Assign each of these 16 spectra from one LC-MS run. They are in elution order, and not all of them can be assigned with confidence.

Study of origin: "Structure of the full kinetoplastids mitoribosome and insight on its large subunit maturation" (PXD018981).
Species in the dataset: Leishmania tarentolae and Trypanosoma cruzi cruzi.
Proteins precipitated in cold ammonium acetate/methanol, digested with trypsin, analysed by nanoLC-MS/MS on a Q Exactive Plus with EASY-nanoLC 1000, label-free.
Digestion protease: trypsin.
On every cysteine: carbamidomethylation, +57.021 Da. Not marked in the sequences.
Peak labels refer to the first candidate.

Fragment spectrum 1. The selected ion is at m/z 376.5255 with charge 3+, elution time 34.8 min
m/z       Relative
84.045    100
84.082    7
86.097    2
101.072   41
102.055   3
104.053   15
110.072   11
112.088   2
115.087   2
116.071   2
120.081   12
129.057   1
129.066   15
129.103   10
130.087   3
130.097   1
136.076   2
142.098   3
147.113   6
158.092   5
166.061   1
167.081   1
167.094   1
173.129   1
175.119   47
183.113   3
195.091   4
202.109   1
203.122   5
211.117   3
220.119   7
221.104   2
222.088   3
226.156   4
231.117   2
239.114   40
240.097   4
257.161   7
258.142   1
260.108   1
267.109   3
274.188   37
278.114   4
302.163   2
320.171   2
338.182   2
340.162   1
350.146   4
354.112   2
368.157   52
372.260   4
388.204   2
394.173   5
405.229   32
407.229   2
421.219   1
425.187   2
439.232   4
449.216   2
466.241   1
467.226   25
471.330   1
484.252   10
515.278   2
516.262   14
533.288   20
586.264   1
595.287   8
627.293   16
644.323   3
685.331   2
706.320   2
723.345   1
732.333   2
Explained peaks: y1 at 175.119; y2 at 274.188; y3 at 405.229; y4 at 533.288; b2 at 239.114; b3 at 368.157; b4 at 467.226; b5 at 595.287; b6 at 723.345; y1-NH3 at 158.092; y2-NH3 at 257.161; y3-NH3 at 388.204; y4-H2O at 515.278; y4-NH3 at 516.262; y5-NH3 at 644.323; b2-H2O at 221.104; b3-H2O at 350.146; b4-H2O at 449.216; b6-NH3 at 706.320; a2 at 211.117; a3 at 340.162; a4 at 439.232; MV-CO internal at 203.122; MV internal at 231.117; QM internal at 260.108; HE internal at 267.109; immonium E-H2O at 84.045; immonium Q at 101.072; immonium E at 102.055; immonium M at 104.053; immonium H at 110.072; immonium R-NH3 at 112.088
Candidate: THEVQQMVR
How sure: 99%
PTMs: none; Precursor error: -0.6 ppm; Protein match: Uncharacterized protein (LtaPh_2007100, A0A640KFB2)

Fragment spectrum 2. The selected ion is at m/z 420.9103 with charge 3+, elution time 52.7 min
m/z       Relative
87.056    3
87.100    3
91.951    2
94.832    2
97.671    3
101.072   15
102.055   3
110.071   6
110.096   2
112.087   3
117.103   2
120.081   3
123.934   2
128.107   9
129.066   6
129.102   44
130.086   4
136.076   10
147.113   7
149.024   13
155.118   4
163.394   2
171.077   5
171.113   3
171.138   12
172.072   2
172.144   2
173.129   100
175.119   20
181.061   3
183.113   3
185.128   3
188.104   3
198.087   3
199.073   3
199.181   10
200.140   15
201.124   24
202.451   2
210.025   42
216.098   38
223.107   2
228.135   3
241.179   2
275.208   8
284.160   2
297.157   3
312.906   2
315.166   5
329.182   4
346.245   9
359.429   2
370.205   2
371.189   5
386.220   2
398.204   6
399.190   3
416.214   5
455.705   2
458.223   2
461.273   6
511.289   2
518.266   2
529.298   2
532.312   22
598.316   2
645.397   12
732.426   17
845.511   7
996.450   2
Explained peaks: y1 at 147.113; y2 at 275.208; y3 at 346.245; y4 at 461.273; y5 at 532.312; y6 at 645.397; y7 at 732.426; y8 at 845.511; b2 at 201.124; b4 at 416.214; b5 at 529.298; y1-H2O at 129.102; y1-NH3 at 130.086; b2-H2O at 183.113; b3-H2O at 284.160; b4-H2O at 398.204; b4-NH3 at 399.190; b5-H2O at 511.289; b6-H2O at 598.316; a2 at 173.129; AK-CO internal at 172.144; IA internal at 185.128; TN-CO internal at 188.104; TN-H2O internal at 198.087; AK internal at 200.140; TN internal at 216.098; NL internal at 228.135; VTN-H2O internal at 297.157; VTN internal at 315.166; TNL internal at 329.182; immonium N at 87.056
Candidate: TVTNLSIADAKK
How sure: 99%
PTMs: none; Precursor error: +0.4 ppm; Protein match: Ribosomal protein l7/l12-like protein (LtaPh_1401400, A0A640KCL6)

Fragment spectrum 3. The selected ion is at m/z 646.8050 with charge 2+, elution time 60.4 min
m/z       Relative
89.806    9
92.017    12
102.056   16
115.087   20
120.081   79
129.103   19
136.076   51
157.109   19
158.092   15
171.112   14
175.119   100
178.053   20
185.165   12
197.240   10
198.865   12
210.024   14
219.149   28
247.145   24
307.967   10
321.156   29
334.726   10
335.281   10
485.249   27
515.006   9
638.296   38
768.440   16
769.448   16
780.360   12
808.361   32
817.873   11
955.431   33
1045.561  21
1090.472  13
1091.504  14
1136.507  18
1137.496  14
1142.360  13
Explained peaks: y1 at 175.119; y3 at 485.249; y9 at 1136.507; b7 at 808.361; b8 at 955.431; y1-H2O at 157.109; y1-NH3 at 158.092; y2-NH3 at 321.156; p-NH3^2 at 638.296; immonium E at 102.056; immonium F at 120.081; immonium Y at 136.076
Candidate: RGSYQSEFYR
How sure: 90%
PTMs: none; Precursor error: +0.7 ppm; Protein match: pyruvate dehydrogenase (acetyl-transferring) (LtaPh_1813400, A0A640KF87)

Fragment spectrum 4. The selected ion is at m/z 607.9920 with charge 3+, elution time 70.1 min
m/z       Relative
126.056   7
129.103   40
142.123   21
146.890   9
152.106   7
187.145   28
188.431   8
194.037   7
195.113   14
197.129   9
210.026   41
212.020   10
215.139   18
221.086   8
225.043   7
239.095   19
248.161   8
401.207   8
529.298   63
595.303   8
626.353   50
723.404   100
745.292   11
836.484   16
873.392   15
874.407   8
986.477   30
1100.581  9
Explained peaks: y2 at 248.161; y5 at 529.298; y6 at 626.353; y7 at 723.404; y8 at 836.484; b2 at 215.139; b7 at 745.292; b8 at 873.392; b9 at 986.477; y1-H2O at 129.103; b2-H2O at 197.129; a2 at 187.145; PP internal at 195.113
Candidate: LTDENGDKILPPPPSTK
How sure: 99%
PTMs: none; Precursor error: +1.2 ppm; Protein match: Phosphatidylethanolamine-binding protein (LtaPh_3218800, A0A640KQW7)

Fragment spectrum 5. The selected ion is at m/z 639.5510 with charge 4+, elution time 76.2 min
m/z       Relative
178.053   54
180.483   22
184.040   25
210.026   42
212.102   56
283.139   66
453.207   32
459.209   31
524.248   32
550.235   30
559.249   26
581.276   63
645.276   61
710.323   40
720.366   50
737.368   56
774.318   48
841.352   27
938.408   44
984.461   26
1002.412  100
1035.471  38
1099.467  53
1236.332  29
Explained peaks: y3 at 459.209; y5 at 645.276; y6 at 774.318; y8 at 1002.412; y9 at 1099.467; y9^2 at 550.235; b4 at 283.139; b7 at 524.248; b9 at 720.366; b21^2 at 984.461; y5-CH4SO at 581.276; y6-CH4SO at 710.323; y8-CH4SO at 938.408; y9-CH4SO at 1035.471; PGG internal at 212.102; PGGPGS internal at 453.207
Candidate: APGGPGSPVKGPGYYAPPMEGEHM[Oxidation]R
How sure: 90%
PTMs: oxidation on M24; Precursor error: +0.6 ppm; Protein match: Uncharacterized protein (LtaPh_2409100, A0A640KI98)

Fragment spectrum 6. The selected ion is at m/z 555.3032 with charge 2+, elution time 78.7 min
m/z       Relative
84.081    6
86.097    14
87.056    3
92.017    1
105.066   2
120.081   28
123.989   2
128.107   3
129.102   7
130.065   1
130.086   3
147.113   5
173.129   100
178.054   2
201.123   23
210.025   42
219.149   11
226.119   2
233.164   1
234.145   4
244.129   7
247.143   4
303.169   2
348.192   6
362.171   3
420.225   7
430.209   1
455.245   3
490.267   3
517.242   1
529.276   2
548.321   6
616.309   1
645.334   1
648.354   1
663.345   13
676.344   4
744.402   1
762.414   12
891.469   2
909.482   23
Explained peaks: y1 at 147.113; y2 at 234.145; y3 at 420.225; y4 at 548.321; y5 at 663.345; y6 at 762.414; y7 at 909.482; y7^2 at 455.245; b2 at 201.123; b3 at 348.192; y1-H2O at 129.102; y1-NH3 at 130.086; y5-H2O at 645.334; y6-H2O at 744.402; y7-H2O at 891.469; a2 at 173.129; FV-CO internal at 219.149; DK internal at 244.129; FV internal at 247.143; FVD internal at 362.171; DKW internal at 430.209; FVDK internal at 490.267; DKWS internal at 517.242; VDKW internal at 529.276; immonium K-NH3 at 84.081; immonium L/I at 86.097; immonium F at 120.081
Candidate: SIFVDKWSK
How sure: 99%
PTMs: none; Precursor error: +0.1 ppm; Protein match: Rhodanese domain-containing protein (LtaPh_3035700, A0A640KTV9)

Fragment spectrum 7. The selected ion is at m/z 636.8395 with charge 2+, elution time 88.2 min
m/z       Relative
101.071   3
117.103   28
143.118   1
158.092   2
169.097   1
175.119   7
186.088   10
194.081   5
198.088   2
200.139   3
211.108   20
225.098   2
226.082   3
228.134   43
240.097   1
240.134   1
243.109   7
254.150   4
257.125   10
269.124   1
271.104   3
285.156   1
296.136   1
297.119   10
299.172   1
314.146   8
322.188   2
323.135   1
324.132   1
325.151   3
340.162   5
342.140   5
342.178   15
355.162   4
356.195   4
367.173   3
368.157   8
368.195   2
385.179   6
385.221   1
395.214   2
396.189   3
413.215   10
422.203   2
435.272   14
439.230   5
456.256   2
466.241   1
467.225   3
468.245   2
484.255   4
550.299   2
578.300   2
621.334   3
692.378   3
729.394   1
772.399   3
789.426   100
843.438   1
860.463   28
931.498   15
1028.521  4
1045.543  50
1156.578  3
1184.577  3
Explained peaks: y1 at 175.119; y2 at 322.188; y3 at 435.272; y4 at 550.299; y5 at 621.334; y6 at 692.378; y7 at 789.426; y7^2 at 395.214; y8 at 860.463; y9 at 931.498; y10 at 1045.543; b2 at 228.134; b3 at 342.178; b4 at 413.215; b5 at 484.255; y1-NH3 at 158.092; y7-NH3 at 772.399; y8-NH3 at 843.438; y10-NH3 at 1028.521; y11-NH3 at 1156.578; y11-H2O^2 at 578.300; b2-NH3 at 211.108; b3-NH3 at 325.151; b4-NH3 at 396.189; b5-H2O at 466.241; b5-NH3 at 467.225; a2 at 200.139; a4 at 385.221; a5 at 456.256; AP internal at 169.097; NA internal at 186.088; AAP internal at 240.134; QN internal at 243.109; NAA internal at 257.125; QNA internal at 314.146; PAAD internal at 355.162; PAADL internal at 468.245; immonium Q at 101.071
Candidate: VQNAAPAADLFR
How sure: 99%
PTMs: none; Precursor error: +1.7 ppm; Protein match: Uncharacterized protein (LtaPh_2706400, A0A640KK59)

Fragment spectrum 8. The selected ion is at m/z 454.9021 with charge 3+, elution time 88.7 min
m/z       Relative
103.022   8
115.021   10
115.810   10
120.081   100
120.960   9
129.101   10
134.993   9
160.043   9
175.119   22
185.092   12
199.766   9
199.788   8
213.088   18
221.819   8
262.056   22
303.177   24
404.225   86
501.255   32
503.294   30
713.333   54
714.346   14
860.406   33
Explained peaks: y1 at 175.119; y3 at 303.177; y4 at 404.225; y5 at 503.294; b4 at 501.255; b6 at 713.333; b7 at 860.406; PD-CO internal at 185.092; PD internal at 213.088; immonium F at 120.081
Candidate: RWGTPDFVTGAR
How sure: 99%
PTMs: none; Precursor error: +0.3 ppm; Protein match: Uncharacterized protein (LtaPh_3634500, A0A640KUI5)

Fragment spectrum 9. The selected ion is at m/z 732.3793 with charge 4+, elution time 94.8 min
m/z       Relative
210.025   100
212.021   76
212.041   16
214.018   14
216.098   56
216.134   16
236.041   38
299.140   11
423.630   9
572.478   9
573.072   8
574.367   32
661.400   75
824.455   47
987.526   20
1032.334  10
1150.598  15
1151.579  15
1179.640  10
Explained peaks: y5 at 574.367; y6 at 661.400; y8 at 987.526; y9 at 1150.598; b2 at 216.098
Candidate: TNLPQRKPQNQWEGVYYYSGITKR
How sure: 90%
PTMs: none; Precursor error: -0.2 ppm; Protein match: Pentacotripeptide-repeat region of PRORP domain-containing protein (LtaPh_2904451, A0A640KL19)

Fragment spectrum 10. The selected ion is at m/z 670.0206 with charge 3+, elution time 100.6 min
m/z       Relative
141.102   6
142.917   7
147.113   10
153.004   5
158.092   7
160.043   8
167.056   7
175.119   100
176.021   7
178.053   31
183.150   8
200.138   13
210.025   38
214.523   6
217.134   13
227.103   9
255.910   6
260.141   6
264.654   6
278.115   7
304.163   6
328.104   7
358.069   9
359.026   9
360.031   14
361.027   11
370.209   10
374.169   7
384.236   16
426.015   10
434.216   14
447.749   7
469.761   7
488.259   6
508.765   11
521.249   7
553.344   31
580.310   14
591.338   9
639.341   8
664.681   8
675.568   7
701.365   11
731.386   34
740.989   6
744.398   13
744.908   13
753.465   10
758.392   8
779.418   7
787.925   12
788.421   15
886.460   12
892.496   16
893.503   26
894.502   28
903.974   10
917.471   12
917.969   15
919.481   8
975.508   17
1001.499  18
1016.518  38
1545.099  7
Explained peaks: y1 at 175.119; y2 at 304.163; y4 at 580.310; y10^2 at 639.341; y13^2 at 787.925; b2 at 278.115; b3 at 434.216; b4 at 521.249; b6 at 731.386; b8 at 975.508; b8^2 at 488.259; b15^2 at 917.471; y1-NH3 at 158.092; y8-NH3 at 1016.518; y8-NH3^2 at 508.765; y13^2 M+1 at 788.421; b15^2 M+1 at 917.969
Candidate: YNRSPLPFPAREIYER
How sure: 99%
PTMs: none; Precursor error: +3.6 ppm; Protein match: Uncharacterized protein (LtaPh_2211700, A0A640KGL0)

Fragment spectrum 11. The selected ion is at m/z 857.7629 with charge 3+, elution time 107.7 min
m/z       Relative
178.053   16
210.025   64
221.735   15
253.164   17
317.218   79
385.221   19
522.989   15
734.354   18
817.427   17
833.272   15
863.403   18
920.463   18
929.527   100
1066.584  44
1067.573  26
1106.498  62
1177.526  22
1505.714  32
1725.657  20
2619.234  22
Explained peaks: y3 at 317.218; y8 at 929.527; y9 at 1066.584; b3 at 385.221; b5 at 734.354; b6 at 863.403; b8 at 1106.498; b9 at 1177.526; b12 at 1505.714; b2-NH3 at 253.164
Candidate: LRDWYEQDANTLHPRPFDGLK
How sure: 90%
PTMs: none; Precursor error: +0.1 ppm; Protein match: Uncharacterized protein (LtaPh_0305800, A0A640K7D3)

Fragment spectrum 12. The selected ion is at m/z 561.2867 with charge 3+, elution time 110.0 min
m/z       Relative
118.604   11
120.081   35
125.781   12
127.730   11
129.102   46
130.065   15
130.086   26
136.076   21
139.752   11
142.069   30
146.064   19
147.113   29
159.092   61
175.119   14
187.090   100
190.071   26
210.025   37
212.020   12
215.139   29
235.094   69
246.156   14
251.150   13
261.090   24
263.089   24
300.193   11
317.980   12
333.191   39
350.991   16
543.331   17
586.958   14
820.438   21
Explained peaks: y1 at 147.113; y2 at 333.191; y4 at 543.331; y6 at 820.438; b2 at 263.089; y1-H2O at 129.102; y1-NH3 at 130.086; a2 at 235.094; immonium Y at 136.076; immonium W at 159.092
Candidate: MMELTQKYNPLWK
How sure: 90%
PTMs: none; Precursor error: +0.9 ppm; Protein match: Uncharacterized protein (LtaPh_2900400, A0A640KKK9)

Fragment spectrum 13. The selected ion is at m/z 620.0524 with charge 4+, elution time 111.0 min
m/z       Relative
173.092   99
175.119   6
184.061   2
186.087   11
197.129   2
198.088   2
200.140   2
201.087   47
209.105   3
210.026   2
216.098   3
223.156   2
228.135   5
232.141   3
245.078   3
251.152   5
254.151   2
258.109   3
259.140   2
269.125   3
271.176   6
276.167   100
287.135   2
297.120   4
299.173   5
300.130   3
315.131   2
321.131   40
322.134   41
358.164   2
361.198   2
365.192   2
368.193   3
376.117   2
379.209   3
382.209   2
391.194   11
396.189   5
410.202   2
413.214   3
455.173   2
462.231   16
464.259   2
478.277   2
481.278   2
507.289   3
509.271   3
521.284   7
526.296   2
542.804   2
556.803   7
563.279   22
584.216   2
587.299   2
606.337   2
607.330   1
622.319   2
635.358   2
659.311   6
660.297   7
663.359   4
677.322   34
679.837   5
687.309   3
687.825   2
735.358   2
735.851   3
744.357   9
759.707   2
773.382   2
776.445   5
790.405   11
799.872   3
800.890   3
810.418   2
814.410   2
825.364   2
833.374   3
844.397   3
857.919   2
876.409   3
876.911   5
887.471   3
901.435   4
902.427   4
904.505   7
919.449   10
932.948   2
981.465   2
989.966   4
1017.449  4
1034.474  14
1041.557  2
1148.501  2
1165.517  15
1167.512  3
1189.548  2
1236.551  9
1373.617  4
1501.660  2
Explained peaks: y1 at 175.119; y2 at 276.167; y3 at 391.194; y4 at 462.231; y5 at 563.279; y6 at 677.322; y7 at 790.405; y8 at 919.449; y9 at 1034.474; y10 at 1165.517; y11 at 1236.551; y12 at 1373.617; y12^2 at 687.309; y13 at 1501.660; y15^2 at 876.409; y16^2 at 932.948; y17^2 at 989.966; y21^3 at 759.707; b2 at 201.087; b3 at 258.109; b4 at 315.131; b16^2 at 844.397; y2-NH3 at 259.140; y6-H2O at 659.311; y6-NH3 at 660.297; y7-NH3 at 773.382; y8-H2O at 901.435; y8-NH3 at 902.427; y9-NH3 at 1017.449; y17-NH3^2 at 981.465; b4-H2O at 297.120; a2 at 173.092; a4 at 287.135; GGA internal at 186.087; NT-H2O internal at 198.088; LN-CO internal at 200.140; HA internal at 209.105; NT internal at 216.098; LH-CO internal at 223.156; LN internal at 228.135; DE internal at 245.078; LH internal at 251.152; ALN internal at 299.173; DEL internal at 358.164; NLH internal at 365.192; MDE internal at 376.117; HLQ internal at 379.209; HAMD internal at 455.173; LNLH internal at 478.277; y15^2 M+1 at 876.911
Candidate: AEGGALNLHLQHAMDELNTADTR
How sure: 99%
PTMs: none; Precursor error: +1.6 ppm; Protein match: Uncharacterized protein (LtaPh_2719700, A0A640KKQ5)

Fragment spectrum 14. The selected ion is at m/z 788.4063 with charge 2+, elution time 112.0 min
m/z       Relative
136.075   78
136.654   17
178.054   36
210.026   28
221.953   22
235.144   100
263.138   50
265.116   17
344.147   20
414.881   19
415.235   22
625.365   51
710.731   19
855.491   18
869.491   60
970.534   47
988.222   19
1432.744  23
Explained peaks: y6 at 625.365; y8 at 869.491; y9 at 970.534; b2 at 263.138; a2 at 235.144; VED internal at 344.147; immonium Y at 136.075
Candidate: YVEDVTPFPLNGPK
How sure: 90%
PTMs: none; Precursor error: -0.0 ppm; Protein match: Uncharacterized protein (LtaPh_0503500, A0A640K7X8)

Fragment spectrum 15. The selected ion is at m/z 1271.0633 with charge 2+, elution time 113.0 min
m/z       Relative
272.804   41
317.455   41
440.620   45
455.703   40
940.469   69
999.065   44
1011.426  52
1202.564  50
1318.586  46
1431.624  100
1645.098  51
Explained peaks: y8 at 940.469; y10 at 1202.564; y12 at 1431.624; b9 at 1011.426
Candidate: GTGLWDEDHVNDFDANKYMSAR
How sure: 60%

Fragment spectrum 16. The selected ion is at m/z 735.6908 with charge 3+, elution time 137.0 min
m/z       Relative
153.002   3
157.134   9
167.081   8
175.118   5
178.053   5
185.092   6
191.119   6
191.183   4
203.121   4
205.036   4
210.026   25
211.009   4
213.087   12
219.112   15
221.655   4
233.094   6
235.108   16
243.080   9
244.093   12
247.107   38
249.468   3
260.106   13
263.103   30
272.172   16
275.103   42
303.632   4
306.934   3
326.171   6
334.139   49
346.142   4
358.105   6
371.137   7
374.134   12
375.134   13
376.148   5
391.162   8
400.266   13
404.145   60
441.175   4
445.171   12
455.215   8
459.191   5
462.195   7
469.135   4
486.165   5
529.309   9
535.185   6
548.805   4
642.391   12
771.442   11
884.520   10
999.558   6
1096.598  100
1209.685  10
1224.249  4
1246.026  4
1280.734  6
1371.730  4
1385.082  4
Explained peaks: y1 at 175.118; y2 at 272.172; y3 at 400.266; y4 at 529.309; y5 at 642.391; y6 at 771.442; y7 at 884.520; y9 at 1096.598; y9^2 at 548.805; y10 at 1209.685; y11 at 1280.734; b2 at 275.103; b3 at 404.145; b4 at 535.185; a2 at 247.107; a3 at 376.148; PD-CO internal at 185.092; FA-CO internal at 191.119; PD internal at 213.087; FA internal at 219.112; DF-CO internal at 235.108; QD internal at 244.093; MQ internal at 260.106; DF internal at 263.103; LPD internal at 326.171; DFA internal at 334.139; MQD internal at 375.134; QDF internal at 391.162; PDLE internal at 455.215; QDFA internal at 462.195
Candidate: [Gln->pyro-Glu]-QYEMQDFALPDLELEKPR
How sure: 99%
PTMs: cyclisation to pyroglutamate on the N-terminus; Precursor error: +2.1 ppm; Protein match: Rhodanese domain-containing protein (LtaPh_3035700, A0A640KTV9)